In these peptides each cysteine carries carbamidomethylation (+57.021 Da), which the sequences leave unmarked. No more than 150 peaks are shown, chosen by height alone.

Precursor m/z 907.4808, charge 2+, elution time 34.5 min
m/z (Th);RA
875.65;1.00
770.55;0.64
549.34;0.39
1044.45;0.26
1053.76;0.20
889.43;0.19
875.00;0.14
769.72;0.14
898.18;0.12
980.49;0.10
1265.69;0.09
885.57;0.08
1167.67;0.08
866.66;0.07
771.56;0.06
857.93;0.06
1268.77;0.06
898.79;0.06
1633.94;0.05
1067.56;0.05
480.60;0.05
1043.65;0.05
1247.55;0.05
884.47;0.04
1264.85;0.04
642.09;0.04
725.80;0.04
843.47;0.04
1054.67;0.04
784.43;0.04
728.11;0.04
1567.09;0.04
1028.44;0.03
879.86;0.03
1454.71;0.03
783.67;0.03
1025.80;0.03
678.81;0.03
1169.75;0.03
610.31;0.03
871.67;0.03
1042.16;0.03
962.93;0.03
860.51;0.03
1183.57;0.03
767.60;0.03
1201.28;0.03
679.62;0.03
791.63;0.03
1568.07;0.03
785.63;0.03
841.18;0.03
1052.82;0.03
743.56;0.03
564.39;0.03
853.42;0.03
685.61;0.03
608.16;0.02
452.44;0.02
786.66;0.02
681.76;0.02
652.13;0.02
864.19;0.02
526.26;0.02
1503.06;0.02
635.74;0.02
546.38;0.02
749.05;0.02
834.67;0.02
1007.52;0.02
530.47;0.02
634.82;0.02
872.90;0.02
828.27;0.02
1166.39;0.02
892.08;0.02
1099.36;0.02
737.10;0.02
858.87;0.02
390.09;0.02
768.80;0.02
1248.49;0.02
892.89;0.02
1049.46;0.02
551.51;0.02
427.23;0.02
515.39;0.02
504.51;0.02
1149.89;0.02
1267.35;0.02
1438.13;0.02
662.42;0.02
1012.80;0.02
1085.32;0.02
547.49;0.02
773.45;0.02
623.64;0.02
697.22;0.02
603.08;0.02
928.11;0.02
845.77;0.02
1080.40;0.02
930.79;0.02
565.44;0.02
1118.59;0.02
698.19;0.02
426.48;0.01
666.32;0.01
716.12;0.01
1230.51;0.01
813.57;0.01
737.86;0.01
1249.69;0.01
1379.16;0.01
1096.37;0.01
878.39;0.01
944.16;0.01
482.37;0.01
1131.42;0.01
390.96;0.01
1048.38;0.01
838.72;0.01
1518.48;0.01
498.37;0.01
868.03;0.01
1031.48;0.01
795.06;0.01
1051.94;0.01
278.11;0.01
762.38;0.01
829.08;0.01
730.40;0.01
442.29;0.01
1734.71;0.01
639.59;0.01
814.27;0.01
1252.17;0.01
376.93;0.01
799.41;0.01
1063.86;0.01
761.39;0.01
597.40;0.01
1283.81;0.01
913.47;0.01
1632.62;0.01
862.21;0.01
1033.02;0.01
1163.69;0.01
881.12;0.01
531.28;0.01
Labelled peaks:
* 452.44 = y4
* 549.34 = y5
* 770.55 = y7
* 885.57 = y8
* 1053.76 = y10
* 1167.67 = y11
* 1268.77 = y12
* 728.11 = y14++
* 784.43 = y15++
* 546.38 = b5
* 1044.45 = b10
* 1265.69 = b12
* 1633.94 = b16
* 898.18 = parent-H2O++
* 771.56 = y7 isotope
* 1054.67 = y10 isotope
Candidate sequences:
1. VM[+15.9949]LGETNPADSK[+6.0201]PGTIR[+6.0201], probability 0.99
PTMs: oxidation on M2, a heavy SILAC label on K12 and a heavy SILAC label on R17
Mass error: +1.5 ppm
Share of listed intensity explained: 33%
Backbone bonds with an ion: 10 of 16
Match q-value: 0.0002

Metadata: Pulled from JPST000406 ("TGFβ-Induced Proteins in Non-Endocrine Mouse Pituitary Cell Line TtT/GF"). Sample: Mus musculus. Experimental condition: strain: TtT/GF; material: cultured cells; silac mix: vehicle (light) and TGFβ (heavy); fraction: fraction 12. The digest was prepared with trypsin. MS used: LTQ Orbitrap. MS2 resolution: low (0.5 m/z tolerance).